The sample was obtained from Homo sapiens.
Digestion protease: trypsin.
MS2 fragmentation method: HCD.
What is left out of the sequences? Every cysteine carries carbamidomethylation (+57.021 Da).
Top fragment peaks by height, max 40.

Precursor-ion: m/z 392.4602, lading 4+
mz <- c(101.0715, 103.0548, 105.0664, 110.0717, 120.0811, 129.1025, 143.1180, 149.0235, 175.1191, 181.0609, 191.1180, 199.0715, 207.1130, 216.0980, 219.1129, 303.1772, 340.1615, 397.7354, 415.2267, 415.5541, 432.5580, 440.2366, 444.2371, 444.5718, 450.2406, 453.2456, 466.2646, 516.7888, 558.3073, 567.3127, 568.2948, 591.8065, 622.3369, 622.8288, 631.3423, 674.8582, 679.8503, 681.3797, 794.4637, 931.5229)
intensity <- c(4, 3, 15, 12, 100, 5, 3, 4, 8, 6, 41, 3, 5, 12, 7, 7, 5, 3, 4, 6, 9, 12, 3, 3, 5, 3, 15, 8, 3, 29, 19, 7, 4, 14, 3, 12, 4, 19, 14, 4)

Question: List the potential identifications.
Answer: AFSQTTHLIQHQR
Confidence: 99%

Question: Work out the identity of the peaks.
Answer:
* 120.0811 = imm F
* 191.1180 = a2
* 567.3127 = y9²⁺
* 568.2948 = y4
* 681.3797 = y5
* 466.2646 = y7²⁺
* 794.4637 = y6
* 622.8288 = y10-NH3²⁺
* 216.0980 = int(SQ)
* 674.8582 = y11²⁺
* 110.0717 = imm H
* 440.2366 = y3
* 516.7888 = y8²⁺
* 175.1191 = y1
* 303.1772 = y2
* 219.1129 = b2
* 450.2406 = y11³⁺
* 340.1615 = int(TTH)
* 101.0715 = imm Q
* 931.5229 = y7
* 622.3369 = y10-H2O²⁺
* 558.3073 = y9-H2O²⁺
* 631.3423 = y10²⁺
* 397.7354 = y6²⁺
* 453.2456 = int(TTHL)

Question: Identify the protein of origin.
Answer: Zinc finger protein 28 homolog (ZFP28, Q8NHY6), residues 681 to 693.